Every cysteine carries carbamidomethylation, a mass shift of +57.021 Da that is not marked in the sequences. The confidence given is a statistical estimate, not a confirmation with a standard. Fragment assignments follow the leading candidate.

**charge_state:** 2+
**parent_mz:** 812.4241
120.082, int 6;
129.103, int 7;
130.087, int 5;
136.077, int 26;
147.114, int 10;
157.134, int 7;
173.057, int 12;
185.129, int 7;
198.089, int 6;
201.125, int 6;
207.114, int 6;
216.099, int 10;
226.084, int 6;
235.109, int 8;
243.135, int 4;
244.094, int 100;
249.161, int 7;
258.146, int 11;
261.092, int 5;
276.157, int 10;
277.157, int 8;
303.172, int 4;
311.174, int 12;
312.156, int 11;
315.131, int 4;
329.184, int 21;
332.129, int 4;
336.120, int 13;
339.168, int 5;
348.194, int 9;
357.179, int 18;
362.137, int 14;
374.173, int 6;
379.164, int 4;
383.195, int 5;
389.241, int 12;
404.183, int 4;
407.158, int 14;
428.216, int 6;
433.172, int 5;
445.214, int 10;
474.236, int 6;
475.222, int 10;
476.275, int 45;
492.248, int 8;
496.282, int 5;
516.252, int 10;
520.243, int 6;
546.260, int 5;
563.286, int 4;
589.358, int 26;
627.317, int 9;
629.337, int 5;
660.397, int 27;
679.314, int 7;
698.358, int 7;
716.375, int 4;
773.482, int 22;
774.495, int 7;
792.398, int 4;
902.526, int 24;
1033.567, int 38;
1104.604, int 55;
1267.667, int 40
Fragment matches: y1-H2O (129.103) | y1-NH3 (130.087) | imm. Y (136.077) | y1 (147.114) | int AL-CO (157.134) | b2 (173.057) | int AL (185.129) | int LS (201.125) | int YA-CO (207.114) | a3 (216.099) | b3-H2O (226.084) | int YA (235.109) | int EL (243.135) | b3 (244.094) | int LY-CO (249.161) | y2-H2O (258.146) | int ME (261.092) | y2 (276.157) | int LY (277.157) | a4 (329.184) | int AME (332.129) | b4-H2O (339.168) | int ALY (348.194) | b4 (357.179) | y3 (389.241) | int AMEL (445.214) | y4 (476.275) | a5 (492.248) | b5 (520.243) | y5 (589.358) | y6 (660.397) | y7 (773.482) | y8 (902.526) | y9 (1033.567) | y10 (1104.604) | y11 (1267.667)
Proposed peptide: GDALYAMELALSLEK
ID confidence: 0.99
Mods: none
Elemental formula: C72H118N16O24S
Calculated monoisotopic mass: 1622.8226 Da
Matched intensity: 76%
Backbone bonds with an ion: 13 of 14
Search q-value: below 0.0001
Order taken from the database: G1-D2

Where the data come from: The biological material was derived from Arabidopsis thaliana. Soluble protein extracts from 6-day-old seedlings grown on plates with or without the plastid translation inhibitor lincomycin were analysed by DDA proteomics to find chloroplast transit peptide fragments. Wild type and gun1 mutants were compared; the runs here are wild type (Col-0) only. Conditions of this sample: strain: Col-0; genotype: wild type; material: seedlings (cotyledons); treatment: lincomycin; time: 6 days after sowing; extract: soluble protein fraction. Enzyme: trypsin. What were the spectra measured on? Q Exactive.